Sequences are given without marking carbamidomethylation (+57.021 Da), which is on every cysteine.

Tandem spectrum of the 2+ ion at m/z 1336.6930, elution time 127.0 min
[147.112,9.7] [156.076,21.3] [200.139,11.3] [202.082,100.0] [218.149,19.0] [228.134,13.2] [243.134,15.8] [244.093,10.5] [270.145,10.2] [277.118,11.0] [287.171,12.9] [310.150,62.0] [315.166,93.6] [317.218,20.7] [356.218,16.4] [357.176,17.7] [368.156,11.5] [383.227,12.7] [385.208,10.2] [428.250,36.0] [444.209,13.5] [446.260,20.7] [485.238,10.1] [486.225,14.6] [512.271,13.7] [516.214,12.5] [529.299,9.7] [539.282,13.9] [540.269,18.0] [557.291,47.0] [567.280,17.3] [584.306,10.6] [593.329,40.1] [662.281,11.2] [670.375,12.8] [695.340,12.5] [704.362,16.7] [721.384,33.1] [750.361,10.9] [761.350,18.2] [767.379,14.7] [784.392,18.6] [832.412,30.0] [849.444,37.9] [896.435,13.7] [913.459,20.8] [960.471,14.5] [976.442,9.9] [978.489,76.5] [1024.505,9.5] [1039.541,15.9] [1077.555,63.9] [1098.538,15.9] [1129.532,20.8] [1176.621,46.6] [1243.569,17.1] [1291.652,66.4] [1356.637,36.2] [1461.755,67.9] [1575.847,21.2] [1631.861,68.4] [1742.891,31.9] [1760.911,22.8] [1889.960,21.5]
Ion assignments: none made
Peptide matches: no peptide assigned
Precursor neutral mass: 2671.371 Da

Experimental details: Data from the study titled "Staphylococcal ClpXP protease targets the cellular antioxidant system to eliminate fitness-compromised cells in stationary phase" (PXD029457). The analysed material came from Staphylococcus aureus. 100 µg protein reduced (DTT), alkylated (iodoacetamide), trypsin digested, C18 cleaned; 500 ng on 50 cm PepMap C18 nanoLC, 155 min gradient; Orbitrap Fusion Lumos DDA, HCD, MS1 120k, MS2 30k. Proteins were cut into peptides with trypsin. Instrument | Orbitrap Fusion Lumos.